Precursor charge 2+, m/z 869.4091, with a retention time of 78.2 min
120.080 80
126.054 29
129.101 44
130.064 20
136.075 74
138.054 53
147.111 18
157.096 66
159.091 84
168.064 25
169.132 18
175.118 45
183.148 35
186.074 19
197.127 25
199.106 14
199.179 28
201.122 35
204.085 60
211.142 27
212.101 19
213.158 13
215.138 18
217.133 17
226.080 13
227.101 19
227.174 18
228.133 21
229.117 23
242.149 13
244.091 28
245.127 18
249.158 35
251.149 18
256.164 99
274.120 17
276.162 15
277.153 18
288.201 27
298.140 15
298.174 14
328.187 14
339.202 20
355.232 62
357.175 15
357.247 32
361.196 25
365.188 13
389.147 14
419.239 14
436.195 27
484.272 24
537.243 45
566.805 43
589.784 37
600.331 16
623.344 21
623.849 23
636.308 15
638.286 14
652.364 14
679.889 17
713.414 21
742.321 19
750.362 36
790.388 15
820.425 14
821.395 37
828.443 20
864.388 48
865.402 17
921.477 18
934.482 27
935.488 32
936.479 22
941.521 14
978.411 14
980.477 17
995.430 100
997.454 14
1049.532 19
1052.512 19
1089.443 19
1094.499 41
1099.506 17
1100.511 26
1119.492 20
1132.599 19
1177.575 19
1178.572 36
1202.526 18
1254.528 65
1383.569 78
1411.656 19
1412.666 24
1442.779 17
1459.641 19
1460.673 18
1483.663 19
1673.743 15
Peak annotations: 129.101: a1; 157.096: b1; 175.118: y1; 256.164: b2; 276.162: y2; 328.187: int. VVE; 355.232: b3; 389.147: int. VEC[Carbamidomethyl]; 436.195: y3; 484.272: b4; 537.243: y4; 636.308: y5; 750.362: y6; 864.388: y7; 978.411: y8-NH3; 995.430: y8; 1094.499: y9; 1254.528: y10; 1383.569: y11
Putative peptide: [Carbamyl]-LVVEC[Carbamidomethyl]VMNNVTC[Carbamidomethyl]TR (confidence 90%)
Mods: carbamylation on the N-terminus, carbamidomethylation on C5 and carbamidomethylation on C12
Formula: C69H120N22O24S3
Calculated monoisotopic mass: 1736.8008 Da
Error: +1.6 ppm
Backbone bonds with an ion: 13 of 13
Source protein: Fatty acid-binding protein 5 (FABP5, Q01469)
Protein positions: 116-129
Taxon: Homo sapiens
Precursor neutral mass: 1736.804 Da
Stretches of unproven order: none

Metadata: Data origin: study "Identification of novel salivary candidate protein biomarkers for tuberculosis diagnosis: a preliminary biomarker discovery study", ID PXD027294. The origin of the sample is Homo sapiens. Conditions of this sample: material: saliva. Digestion enzyme: trypsin. Run on Q Exactive, fragmented with HCD.